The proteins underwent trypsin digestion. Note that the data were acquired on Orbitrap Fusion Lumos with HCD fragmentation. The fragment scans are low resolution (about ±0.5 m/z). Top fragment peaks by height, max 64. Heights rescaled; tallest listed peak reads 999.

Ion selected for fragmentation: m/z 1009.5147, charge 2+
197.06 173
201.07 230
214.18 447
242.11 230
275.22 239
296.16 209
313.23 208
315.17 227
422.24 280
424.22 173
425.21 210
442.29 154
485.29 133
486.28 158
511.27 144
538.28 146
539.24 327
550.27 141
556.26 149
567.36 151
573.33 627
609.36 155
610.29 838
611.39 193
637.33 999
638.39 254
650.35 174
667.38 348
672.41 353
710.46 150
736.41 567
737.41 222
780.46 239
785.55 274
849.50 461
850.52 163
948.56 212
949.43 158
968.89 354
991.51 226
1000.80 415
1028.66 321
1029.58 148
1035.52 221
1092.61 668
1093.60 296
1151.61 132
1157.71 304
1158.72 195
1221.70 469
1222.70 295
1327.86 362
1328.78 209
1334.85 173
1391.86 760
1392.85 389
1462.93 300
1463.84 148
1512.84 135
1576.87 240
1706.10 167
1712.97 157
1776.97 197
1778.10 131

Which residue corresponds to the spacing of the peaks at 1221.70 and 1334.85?
The residue mass of leucine or isoleucine (L/I) is 113.08, which matches the gap of 113.15.

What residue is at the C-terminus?
The residue is lysine (K).

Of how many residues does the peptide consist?
20 residues in total.

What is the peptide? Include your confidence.
QIAENAGLEGSVIVSQM(ox)AGK
P(correct): 99%

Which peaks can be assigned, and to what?
a2 (214.18), b2 (242.11), y3 (275.22), b3-NH3 (296.16), b3 (313.23), y4 (422.24), b4-H2O (424.22), b4-NH3 (425.21), b4 (442.29), b5-H2O (538.28), b5-NH3 (539.24), y5 (550.27), b5 (556.26), b6-H2O (609.36), b6-NH3 (610.29), y6 (637.33), y6+i (638.39), b7-NH3 (667.38), y7 (736.41), y7+i (737.41), b8-NH3 (780.46), y8 (849.50), y8+i (850.52), y9 (948.56), y9+i (949.43), prec-H2O(2+) (1000.80), y10 (1035.52), y11 (1092.61), y11+i (1093.60), b12-H2O (1151.61), y12 (1221.70), y12+i (1222.70), y13 (1334.85), y14 (1391.86), y14+i (1392.85), y15 (1462.93), y15+i (1463.84), y16 (1576.87), y18 (1776.97), y18+i (1778.10)

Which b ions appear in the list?
b2, b3, b4 and b5.

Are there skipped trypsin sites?
No missed cleavages.

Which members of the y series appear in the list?
y3, y4, y5, y6, y7, y8, y9, y10, y11, y12, y13, y14, y15, y16 and y18.